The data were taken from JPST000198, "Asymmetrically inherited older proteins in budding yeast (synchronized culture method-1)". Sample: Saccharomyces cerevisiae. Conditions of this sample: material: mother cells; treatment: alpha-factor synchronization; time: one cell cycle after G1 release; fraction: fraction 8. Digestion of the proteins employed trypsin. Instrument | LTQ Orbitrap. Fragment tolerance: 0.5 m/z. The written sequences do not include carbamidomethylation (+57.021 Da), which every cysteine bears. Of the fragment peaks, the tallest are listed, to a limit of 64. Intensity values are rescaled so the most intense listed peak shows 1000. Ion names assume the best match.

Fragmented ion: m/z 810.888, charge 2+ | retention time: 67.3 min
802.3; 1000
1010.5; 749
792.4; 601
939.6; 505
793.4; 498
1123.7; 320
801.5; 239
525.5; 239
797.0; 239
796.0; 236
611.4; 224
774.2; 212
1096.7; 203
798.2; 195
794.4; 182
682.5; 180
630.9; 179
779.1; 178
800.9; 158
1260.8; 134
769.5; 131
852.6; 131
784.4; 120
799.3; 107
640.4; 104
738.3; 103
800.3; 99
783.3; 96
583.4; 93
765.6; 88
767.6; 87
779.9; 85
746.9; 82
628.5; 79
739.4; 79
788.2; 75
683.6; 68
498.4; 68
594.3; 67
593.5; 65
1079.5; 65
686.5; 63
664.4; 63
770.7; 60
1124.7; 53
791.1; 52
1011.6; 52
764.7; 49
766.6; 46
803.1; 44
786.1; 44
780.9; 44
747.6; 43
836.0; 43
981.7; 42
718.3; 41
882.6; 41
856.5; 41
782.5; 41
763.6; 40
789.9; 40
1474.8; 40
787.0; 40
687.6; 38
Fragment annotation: 525.5 [y4], 640.4 [y5], 769.5 [y6], 882.6 [y7], 939.6 [y8], 1010.5 [y9], 1123.7 [y10], 1260.8 [y11], 630.9 [y11^2], 498.4 [b4], 611.4 [b5], 682.5 [b6], 852.6 [b8], 981.7 [b9], 1096.7 [b10], 1474.8 [b13], 593.5 [b5-H2O], 664.4 [b6-H2O], 583.4 [a5], 802.3 [prec-H2O^2], 683.6 [b6+i], 770.7 [y6+i], 1011.6 [y9+i], 1124.7 [y10+i]
Candidates, best first:
* CSIHLAGLEDSQYK, very strong
Modified residues: only the fixed ones
Molecular formula: C69H109N19O24S
Bonds covered: 9 of 13
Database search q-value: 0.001
Taxon: Saccharomyces cerevisiae
Order not shown by the fragments: C1-I3, S11-Y13